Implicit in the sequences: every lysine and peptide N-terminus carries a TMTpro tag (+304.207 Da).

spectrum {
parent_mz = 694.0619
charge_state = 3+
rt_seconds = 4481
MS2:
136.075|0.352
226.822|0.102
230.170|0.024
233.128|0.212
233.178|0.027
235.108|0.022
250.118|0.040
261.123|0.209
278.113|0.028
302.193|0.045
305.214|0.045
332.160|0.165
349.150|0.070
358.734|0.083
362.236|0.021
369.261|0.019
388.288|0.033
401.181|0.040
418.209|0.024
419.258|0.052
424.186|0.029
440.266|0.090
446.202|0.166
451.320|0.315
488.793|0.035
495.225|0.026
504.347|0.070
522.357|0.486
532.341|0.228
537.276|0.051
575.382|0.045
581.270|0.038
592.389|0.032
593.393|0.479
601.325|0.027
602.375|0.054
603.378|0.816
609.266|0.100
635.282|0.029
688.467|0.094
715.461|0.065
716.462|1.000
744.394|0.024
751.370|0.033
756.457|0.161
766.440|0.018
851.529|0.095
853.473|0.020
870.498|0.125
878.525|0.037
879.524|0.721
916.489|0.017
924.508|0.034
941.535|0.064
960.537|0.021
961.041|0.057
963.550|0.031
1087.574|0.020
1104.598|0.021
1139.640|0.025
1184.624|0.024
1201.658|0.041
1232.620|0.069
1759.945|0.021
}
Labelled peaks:
451.320: y1
522.357: y2
593.393: y3
756.457: y4
870.498: y5
941.535: y6
1104.598: y7
1201.658: y8
601.325: y8²⁺
362.236: b1
419.258: b2
532.341: b3
603.378: b4
716.462: b5
879.524: b6
1139.640: b8
575.382: y3-H2O
853.473: y5-NH3
924.508: y6-NH3
1087.574: y7-NH3
1184.624: y8-NH3
504.347: a3
688.467: a5
851.529: a6
233.128: int YP-CO
235.108: int YA
250.118: int NY-CO
261.123: int YP
278.113: int NY
332.160: int PYA
349.150: int YAN
424.186: int YPY
446.202: int PYAN
495.225: int YPYA
609.266: int PYANY
136.075: Y immonium
305.214: intact tag
Possible sequences:
* GGIAIYPYANYAAK | secure
Calculated mass: 2079.1650 Da; Precursor mass error: -0.5 ppm; Matched intensity: 85%; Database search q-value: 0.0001; Protein: NADPH-dependent 7-cyano-7-deazaguanine reductase (queF, Q6MRJ2); Protein's organism: Bdellovibrio bacteriovorus; Order not shown by the fragments: none

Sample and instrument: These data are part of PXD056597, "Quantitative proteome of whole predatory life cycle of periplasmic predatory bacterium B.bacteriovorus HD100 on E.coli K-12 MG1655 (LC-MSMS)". This sample is of Bdellovibrio bacteriovorus HD100 origin. Recorded for this sample: strain: HD100 and K-12 MG1655; material: cell pellet; genotype: wild type; medium: Ca/HEPES buffer. Enzyme: trypsin. Instrument | Orbitrap Fusion Lumos.